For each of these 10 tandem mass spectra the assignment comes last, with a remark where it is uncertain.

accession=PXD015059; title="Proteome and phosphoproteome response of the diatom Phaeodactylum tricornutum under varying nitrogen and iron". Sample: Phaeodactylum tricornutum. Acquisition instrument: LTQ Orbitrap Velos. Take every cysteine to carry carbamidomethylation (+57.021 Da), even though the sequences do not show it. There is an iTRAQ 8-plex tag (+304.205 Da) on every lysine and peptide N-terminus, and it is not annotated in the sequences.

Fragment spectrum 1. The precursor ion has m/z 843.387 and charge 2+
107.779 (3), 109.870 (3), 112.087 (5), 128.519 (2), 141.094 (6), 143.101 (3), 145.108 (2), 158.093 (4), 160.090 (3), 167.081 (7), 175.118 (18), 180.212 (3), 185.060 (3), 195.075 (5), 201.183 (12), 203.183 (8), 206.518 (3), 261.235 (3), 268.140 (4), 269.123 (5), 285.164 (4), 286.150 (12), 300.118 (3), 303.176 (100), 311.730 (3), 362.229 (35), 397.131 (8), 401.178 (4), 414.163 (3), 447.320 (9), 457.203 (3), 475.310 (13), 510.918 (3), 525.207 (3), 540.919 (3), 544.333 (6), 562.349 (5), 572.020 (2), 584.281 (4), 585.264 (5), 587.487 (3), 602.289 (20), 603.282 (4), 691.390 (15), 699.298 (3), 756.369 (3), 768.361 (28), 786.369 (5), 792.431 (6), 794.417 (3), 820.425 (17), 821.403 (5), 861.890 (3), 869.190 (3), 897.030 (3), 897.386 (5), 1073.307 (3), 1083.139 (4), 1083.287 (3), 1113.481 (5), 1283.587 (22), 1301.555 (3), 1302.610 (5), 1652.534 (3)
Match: GLSEEPS[Phospho]PSDQR (confidence 99%)
Mods: phosphorylation on S7 | Chemical formula: C59[13C]7H109N19[15N]O29P | Backbone bonds with an ion: 8 of 11
Fragment matches:
112.087,imm. R-NH3
158.093,y1-NH3
175.118,y1
285.164,y2-H2O
286.150,y2-NH3
300.118,internal PSD
303.176,y2
362.229,b1
401.178,y3-NH3
447.320,a2
475.310,b2
544.333,b3-H2O
562.349,b3
584.281,y5-H2O
585.264,y5-NH3
602.289,y5
691.390,b4
768.361,y7-H3PO4
792.431,a5
820.425,b5
897.386,y8-H3PO4
1113.481,y10-H3PO4

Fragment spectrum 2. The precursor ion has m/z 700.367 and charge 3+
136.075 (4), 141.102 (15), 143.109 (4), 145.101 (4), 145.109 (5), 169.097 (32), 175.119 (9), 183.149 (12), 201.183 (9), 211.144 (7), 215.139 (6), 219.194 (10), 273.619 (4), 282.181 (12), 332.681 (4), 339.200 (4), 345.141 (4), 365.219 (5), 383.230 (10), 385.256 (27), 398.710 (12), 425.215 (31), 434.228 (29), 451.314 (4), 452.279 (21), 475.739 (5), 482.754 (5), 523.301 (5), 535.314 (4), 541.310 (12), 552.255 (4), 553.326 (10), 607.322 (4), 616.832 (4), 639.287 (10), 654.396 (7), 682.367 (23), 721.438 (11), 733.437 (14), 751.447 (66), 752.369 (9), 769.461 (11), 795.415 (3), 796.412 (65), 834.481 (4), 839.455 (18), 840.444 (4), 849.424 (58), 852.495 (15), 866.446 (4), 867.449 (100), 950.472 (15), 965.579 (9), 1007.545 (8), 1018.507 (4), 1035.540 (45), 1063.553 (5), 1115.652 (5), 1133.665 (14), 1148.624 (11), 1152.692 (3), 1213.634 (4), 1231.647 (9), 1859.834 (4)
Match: FTENAPALTPLSS[Phospho]PIR via the M+1 peak (confidence 95%)
Mods: phosphorylation on S13 | Chemical formula: C84[13C]7H149N23[15N]O30P | Backbone bonds with an ion: 13 of 15
Fragment matches:
141.102,internal AP-CO
169.097,internal AP
175.119,y1
183.149,internal PL-CO
211.144,internal PL
215.139,internal LT
282.181,internal PAL
345.141,internal TEN
383.230,internal PALT
385.256,y3
425.215,y7^2
452.279,b1
475.739,y8^2
535.314,b2-H2O
541.310,y5-H3PO4
552.255,y4
553.326,b2
607.322,y11-H2O^2
639.287,y5
682.367,b3
751.447,y7-H3PO4
752.369,y6
796.412,b4
839.455,a5
849.424,y7
852.495,y8-H3PO4
867.449,b5
950.472,y8
965.579,y9-H3PO4
1007.545,a7
1018.507,b7-NH3
1035.540,b7
1063.553,y9
1133.665,y11-H3PO4
1148.624,b8
1213.634,y11-H2O
1231.647,y11

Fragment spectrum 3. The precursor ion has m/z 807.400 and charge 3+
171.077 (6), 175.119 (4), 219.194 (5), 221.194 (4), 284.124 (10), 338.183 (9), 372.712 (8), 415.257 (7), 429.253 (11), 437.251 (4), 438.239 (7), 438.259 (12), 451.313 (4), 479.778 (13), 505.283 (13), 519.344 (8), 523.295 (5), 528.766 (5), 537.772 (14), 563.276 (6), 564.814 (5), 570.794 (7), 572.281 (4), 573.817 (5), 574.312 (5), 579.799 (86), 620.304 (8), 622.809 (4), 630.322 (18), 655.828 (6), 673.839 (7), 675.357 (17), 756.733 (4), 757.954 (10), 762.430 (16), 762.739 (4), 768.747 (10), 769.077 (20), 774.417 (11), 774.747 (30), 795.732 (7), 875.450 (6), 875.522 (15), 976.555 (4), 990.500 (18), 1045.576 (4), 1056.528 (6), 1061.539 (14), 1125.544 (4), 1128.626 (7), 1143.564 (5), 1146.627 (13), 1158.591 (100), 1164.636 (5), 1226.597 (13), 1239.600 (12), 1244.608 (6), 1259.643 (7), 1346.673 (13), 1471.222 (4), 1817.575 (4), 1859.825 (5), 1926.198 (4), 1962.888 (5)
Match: TLSSS[Phospho]LTSTPADTVTHVYR (confidence 40%); else TLS[Phospho]SSLTSTPADTVTHVYR (confidence 25%); else TLSS[Phospho]SLTSTPADTVTHVYR (confidence 25%); else T[Phospho]LSSSLTSTPADTVTHVYR (confidence 5%)
Fragment matches (best match):
175.119,y1
284.124,internal PAD
338.183,y2
437.251,y3
438.239,y7^2
519.344,b2
570.794,y10-H2O^2
574.312,y4
579.799,y10^2
630.322,y11^2
673.839,y12^2
675.357,y5
762.430,b5-H3PO4
774.747,p-H3PO4^3
875.522,b6-H3PO4
976.555,b7-H3PO4
990.500,y8
1056.528,b7-H2O
1061.539,y9
1143.564,b8-H2O
1158.591,y10
1164.636,b9-H3PO4
1244.608,b9-H2O
1259.643,y11
1346.673,y12

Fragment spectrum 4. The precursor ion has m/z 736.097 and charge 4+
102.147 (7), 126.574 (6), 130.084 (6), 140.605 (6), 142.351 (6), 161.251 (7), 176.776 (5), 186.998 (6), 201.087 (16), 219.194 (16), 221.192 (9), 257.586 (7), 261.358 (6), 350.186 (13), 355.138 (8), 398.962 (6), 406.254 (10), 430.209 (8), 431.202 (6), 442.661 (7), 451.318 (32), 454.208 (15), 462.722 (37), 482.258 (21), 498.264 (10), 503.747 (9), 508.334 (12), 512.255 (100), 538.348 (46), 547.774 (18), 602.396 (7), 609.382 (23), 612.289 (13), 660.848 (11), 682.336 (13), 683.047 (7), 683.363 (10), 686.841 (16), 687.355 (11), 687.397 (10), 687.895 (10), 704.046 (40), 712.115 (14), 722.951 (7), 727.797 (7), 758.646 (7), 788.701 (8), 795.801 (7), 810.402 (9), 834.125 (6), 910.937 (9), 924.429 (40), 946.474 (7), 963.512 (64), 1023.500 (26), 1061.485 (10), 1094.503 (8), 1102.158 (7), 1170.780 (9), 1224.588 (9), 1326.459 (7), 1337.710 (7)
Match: no reliable match

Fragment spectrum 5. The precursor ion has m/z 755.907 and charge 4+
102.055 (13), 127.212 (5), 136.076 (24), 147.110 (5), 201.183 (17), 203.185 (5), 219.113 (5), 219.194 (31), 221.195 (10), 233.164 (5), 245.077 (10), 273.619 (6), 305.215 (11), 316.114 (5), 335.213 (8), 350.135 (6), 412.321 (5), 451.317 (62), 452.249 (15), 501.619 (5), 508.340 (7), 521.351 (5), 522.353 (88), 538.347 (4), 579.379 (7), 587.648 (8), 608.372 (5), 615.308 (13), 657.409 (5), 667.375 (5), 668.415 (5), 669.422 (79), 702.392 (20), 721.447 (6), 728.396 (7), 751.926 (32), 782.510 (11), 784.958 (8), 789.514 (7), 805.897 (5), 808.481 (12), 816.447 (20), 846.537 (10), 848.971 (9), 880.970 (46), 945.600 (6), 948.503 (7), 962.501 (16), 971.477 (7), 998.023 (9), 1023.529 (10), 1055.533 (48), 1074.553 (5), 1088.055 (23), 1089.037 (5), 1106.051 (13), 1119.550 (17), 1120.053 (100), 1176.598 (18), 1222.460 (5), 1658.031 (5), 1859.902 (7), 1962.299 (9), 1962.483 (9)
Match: M[Oxidation]YIQDKVEEYADEIFAK (confidence 99%)
Mods: oxidation on M1 | Chemical formula: C116[13C]21H214N29[15N]3O41S | Backbone bonds with an ion: 15 of 16
Fragment matches:
102.055,imm. E
136.076,imm. Y
219.113,internal FA
245.077,internal DE
305.215,intact tag
316.114,internal ADE
335.213,y3^2
350.135,internal YAD
451.317,y1
452.249,b1
522.353,y2
615.308,b2
669.422,y3
702.392,b6^2
728.396,b3
751.926,b7^2
782.510,y4
816.447,b8^2
880.970,b9^2
962.501,b10^2
971.477,b5
998.023,b11^2
1055.533,b12^2
1120.053,b13^2
1176.598,b14^2

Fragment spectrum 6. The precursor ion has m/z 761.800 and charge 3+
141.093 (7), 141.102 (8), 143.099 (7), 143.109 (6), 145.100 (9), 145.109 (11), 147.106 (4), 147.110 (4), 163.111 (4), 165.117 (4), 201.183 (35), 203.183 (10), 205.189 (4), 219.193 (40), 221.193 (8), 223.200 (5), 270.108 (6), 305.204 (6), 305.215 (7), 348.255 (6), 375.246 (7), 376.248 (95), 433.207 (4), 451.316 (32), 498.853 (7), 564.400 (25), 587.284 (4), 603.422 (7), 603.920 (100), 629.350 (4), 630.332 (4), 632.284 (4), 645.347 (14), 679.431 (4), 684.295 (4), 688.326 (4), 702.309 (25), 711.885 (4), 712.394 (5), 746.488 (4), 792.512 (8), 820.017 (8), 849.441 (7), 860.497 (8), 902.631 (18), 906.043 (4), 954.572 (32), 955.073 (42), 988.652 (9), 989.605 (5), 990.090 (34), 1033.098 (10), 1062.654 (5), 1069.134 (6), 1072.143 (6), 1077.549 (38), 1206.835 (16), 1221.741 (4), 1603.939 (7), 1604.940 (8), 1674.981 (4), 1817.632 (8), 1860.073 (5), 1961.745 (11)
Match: APGDFGLDPLKIK (confidence 99%)
Mods: only the fixed ones | Chemical formula: C85[13C]21H175N24[15N]3O27 | Backbone bonds with an ion: 9 of 12
Fragment matches:
270.108,internal PGD
305.215,intact tag
348.255,a1
376.248,b1
433.207,internal DFGL
451.316,y1
498.853,y3^2
564.400,y2
587.284,internal PGDFGL
603.920,y5^2
645.347,b4
746.488,y8^2
820.017,y9^2
849.441,b6
860.497,b11^2
906.043,y11^2
954.572,y12^2
955.073,y12^2 isotope
1077.549,b8
1206.835,y5

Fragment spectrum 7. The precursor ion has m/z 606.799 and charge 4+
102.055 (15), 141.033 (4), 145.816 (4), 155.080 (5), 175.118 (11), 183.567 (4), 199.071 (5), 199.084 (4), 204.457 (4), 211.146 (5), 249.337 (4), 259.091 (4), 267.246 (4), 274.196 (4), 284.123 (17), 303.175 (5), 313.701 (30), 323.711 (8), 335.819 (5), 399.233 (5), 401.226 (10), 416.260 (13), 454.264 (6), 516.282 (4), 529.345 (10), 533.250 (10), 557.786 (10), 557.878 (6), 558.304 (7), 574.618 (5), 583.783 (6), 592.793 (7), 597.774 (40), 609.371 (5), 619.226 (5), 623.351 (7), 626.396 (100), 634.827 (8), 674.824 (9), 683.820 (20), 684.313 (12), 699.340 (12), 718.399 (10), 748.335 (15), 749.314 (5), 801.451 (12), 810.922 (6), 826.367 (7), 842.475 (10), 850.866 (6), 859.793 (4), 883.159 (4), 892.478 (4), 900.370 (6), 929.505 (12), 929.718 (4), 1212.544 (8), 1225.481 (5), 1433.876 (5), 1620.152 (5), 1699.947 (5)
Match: SRPSS[Phospho]PSEPGESSEPLLQR (confidence 70%); else SRPS[Phospho]SPSEPGESSEPLLQR (confidence 15%); else S[Phospho]RPSSPSEPGESSEPLLQR (confidence 15%)
Fragment matches (best match):
102.055,imm. E
155.080,internal PG
175.118,y1
211.146,internal PL
284.123,internal EPG
303.175,y2
313.701,y5^2
399.233,y3-NH3
401.226,b5-H3PO4^2
416.260,y3
529.345,y4
533.250,b7-H2O^2
557.786,b8-H3PO4^2
597.774,b8-H2O^2
609.371,y5-NH3
626.396,y5
634.827,b10-H3PO4^2
674.824,b10-H2O^2
683.820,b10^2
684.313,b10^2 isotope
699.340,b11-H3PO4^2
748.335,b11^2
801.451,b5-H3PO4
826.367,b13-H2O^2
842.475,y7
929.505,y8
1212.544,b8

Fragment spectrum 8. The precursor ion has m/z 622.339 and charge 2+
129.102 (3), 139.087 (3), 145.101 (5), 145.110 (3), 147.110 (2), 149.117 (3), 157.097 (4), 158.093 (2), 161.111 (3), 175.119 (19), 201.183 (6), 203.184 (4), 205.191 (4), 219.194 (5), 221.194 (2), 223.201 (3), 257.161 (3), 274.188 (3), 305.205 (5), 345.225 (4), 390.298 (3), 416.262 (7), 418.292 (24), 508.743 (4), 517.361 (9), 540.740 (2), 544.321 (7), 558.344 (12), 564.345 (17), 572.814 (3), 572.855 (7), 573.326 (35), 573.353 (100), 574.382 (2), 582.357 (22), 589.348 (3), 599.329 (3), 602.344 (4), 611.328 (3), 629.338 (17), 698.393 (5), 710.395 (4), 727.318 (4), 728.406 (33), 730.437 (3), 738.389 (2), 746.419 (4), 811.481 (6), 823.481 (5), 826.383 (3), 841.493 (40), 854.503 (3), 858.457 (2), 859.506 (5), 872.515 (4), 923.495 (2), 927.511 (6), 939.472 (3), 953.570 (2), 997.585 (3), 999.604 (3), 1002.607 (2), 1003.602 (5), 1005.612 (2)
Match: IVGSS[Phospho]AAVR (confidence 60%); else IVGS[Phospho]SAAVR (confidence 35%)
Fragment matches (best match):
129.102,internal VG-CO
157.097,internal VG
158.093,y1-NH3
175.119,y1
257.161,y2-NH3
274.188,y2
345.225,y3
390.298,a1
416.262,y4
517.361,b2
573.353,p-H3PO4^2
574.382,b3
629.338,y7-H3PO4
727.318,y7
728.406,y8-H3PO4
730.437,b5-H3PO4
826.383,y8
872.515,b7-H3PO4

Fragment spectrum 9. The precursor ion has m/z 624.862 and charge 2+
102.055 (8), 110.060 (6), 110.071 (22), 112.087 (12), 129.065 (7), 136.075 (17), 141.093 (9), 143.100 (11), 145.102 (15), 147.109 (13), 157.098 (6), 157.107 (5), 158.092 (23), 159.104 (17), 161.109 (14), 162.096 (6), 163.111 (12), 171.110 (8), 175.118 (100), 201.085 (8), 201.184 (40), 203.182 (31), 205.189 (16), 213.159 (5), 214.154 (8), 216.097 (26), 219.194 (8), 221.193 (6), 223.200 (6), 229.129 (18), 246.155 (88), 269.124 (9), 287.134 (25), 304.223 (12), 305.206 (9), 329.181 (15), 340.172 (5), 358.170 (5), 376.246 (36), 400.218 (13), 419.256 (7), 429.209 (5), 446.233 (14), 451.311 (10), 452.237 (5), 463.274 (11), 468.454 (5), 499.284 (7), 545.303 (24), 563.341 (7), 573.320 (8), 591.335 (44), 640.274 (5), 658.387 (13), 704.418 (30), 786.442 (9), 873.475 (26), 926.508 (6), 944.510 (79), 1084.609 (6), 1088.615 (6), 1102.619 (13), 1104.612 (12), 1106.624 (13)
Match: ASQIVAEAR (confidence 99%)
Mods: only the fixed ones | Chemical formula: C46[13C]7H93N16[15N]O17 | Backbone bonds with an ion: 7 of 8
Fragment matches:
102.055,imm. E
112.087,imm. R-NH3
157.107,y1-H2O
158.092,y1-NH3
171.110,internal VA
175.118,y1
201.085,internal AE
213.159,internal IV
216.097,internal SQ
229.129,y2-NH3
246.155,y2
305.206,intact tag
329.181,internal SQI
358.170,y3-NH3
376.246,b1
429.209,y4-NH3
446.233,y4
463.274,b2
545.303,y5
563.341,a3
573.320,b3-H2O
591.335,b3
658.387,y6
704.418,b4
786.442,y7
873.475,y8

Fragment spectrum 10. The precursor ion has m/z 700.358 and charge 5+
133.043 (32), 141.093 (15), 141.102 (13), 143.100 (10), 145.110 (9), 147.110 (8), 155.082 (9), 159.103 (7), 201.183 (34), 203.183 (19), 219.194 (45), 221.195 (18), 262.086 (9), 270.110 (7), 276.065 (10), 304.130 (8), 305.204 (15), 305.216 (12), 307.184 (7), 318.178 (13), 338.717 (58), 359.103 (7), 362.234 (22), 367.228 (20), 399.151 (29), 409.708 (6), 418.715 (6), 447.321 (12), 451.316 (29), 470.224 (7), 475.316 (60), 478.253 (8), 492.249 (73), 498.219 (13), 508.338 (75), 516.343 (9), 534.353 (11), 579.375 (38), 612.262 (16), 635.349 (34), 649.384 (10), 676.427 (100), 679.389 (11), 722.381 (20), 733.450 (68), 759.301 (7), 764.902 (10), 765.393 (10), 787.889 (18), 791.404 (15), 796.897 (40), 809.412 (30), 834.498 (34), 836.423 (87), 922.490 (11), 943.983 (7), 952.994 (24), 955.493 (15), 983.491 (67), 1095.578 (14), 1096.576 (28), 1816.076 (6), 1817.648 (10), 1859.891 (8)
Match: GICSNFLCDTKPGDEVNM[Oxidation]TGPAGK via the M+1 peak (confidence 90%); else GICSNFLCDTKP[Oxidation]GDEVNMTGPAGK via the M+1 peak (confidence 5%)
Mods: oxidation on M18 | Chemical formula: C127[13C]21H242N39[15N]3O48S3 | Backbone bonds with an ion: 15 of 23
Fragment matches (best match):
133.043,imm. C(cam)
155.082,internal PG
262.086,internal NM[Oxidation]
270.110,internal PGD
276.065,internal CD
305.216,intact tag
338.717,y4^2
362.234,b1
367.228,y5^2
399.151,internal PGDE
447.321,a2
451.316,y1
475.316,b2
498.219,internal PGDEV
508.338,y2
516.343,internal TK-H2O
534.353,internal TK
579.375,y3
612.262,internal PGDEVN
635.349,b3
649.384,internal DTK
676.427,y4
722.381,b4
733.450,y5
764.902,y13-CH4SO^2
765.393,y13-CH4SO^2 isotope
787.889,y13-H2O^2
796.897,y13^2
809.412,internal CDTK
834.498,y6
836.423,b5
943.983,b11-H2O^2
952.994,b11^2
955.493,a6
983.491,b6
1095.578,y8
1096.576,b7